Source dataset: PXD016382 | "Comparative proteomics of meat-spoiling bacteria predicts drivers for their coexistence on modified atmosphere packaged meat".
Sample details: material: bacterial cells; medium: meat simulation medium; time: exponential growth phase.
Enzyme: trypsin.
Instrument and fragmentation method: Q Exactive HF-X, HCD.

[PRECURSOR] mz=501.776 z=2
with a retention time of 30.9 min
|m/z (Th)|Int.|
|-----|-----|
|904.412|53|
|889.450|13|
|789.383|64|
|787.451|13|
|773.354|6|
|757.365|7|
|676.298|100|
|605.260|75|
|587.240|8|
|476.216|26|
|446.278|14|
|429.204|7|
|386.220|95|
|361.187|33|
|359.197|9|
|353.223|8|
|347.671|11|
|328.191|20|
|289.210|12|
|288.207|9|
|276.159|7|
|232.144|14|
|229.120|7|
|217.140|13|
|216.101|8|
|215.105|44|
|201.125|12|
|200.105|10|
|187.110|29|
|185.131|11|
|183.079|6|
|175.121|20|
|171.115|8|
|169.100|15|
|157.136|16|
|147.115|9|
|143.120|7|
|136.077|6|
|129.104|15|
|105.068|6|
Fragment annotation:
| m/z | ion |
|---|---|
| 143.12 | a2 |
| 171.12 | b2 |
| 175.12 | y1 |
| 757.37 | b8 |
| 889.45 | y9 |
Possible sequences:
1. IGADEVATAR (confidence 90%)
PTMs: none
Formula: C41H71N13O16
Calculated mass: 1001.5142 Da
Share of listed intensity explained: 6%
Bond coverage: 4 of 9
Organism: Leuconostoc gasicomitatum
Neutral mass: 1001.537 Da
Order taken from the database: A3-T8